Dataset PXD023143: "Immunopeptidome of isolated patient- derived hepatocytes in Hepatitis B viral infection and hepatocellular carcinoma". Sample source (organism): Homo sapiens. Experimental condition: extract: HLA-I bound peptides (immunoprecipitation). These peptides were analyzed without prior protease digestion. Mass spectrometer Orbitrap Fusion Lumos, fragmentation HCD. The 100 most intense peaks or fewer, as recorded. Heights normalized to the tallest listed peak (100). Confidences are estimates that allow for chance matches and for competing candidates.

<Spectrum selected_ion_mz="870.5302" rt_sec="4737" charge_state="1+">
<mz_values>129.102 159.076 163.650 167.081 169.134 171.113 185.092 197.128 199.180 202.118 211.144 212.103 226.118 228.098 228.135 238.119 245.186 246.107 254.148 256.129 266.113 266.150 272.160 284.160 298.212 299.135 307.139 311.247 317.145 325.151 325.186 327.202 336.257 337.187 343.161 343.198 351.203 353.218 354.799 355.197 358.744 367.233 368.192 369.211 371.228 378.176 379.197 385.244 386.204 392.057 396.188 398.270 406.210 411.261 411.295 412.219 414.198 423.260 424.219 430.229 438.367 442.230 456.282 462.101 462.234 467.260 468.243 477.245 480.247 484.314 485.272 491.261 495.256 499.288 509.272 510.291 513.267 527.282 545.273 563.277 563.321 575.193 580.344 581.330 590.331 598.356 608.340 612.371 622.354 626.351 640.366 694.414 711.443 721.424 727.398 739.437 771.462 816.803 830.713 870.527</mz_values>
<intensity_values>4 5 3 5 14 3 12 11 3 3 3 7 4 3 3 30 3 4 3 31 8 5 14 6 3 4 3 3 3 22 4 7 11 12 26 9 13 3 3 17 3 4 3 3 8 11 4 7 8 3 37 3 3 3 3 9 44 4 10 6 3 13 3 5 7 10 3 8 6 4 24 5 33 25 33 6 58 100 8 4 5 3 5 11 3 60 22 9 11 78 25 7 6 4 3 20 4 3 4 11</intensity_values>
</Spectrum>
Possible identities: {"VPSASALII": "very strong"}
Formula: C40H71N9O12; Precursor mass error: +0.8 ppm; Share of listed intensity explained: 60%; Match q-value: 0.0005; Protein match: Large ribosomal subunit protein uL11 (RPL12, P30050); Protein's organism: Homo sapiens; Measured neutral mass: 869.523 Da; Residues the ladder does not order: none
Annotation:
* 245.186 = y_2
* 771.462 = y_8
* 197.128 = b_2
* 284.160 = b_3
* 355.197 = b_4
* 442.230 = b_5
* 513.267 = b_6
* 626.351 = b_7
* 739.437 = b_8
* 411.295 = y_4-H2O
* 337.187 = b_4-H2O
* 424.219 = b_5-H2O
* 495.256 = b_6-H2O
* 608.340 = b_7-H2O
* 721.424 = b_8-H2O
* 169.134 = a_2
* 327.202 = a_4
* 485.272 = a_6
* 598.356 = a_7
* 711.443 = a_8
* 870.527 = precursor
* 228.098 = int SAS-H2O
* 238.119 = int PSA-H2O
* 246.107 = int SAS
* 254.148 = int SAL-H2O
* 256.129 = int PSA
* 272.160 = int SAL
* 298.212 = int ALI
* 317.145 = int SASA
* 343.161 = int PSAS
* 343.198 = int ASAL
* 385.244 = int SALI
* 414.198 = int PSASA
* 527.282 = int PSASAL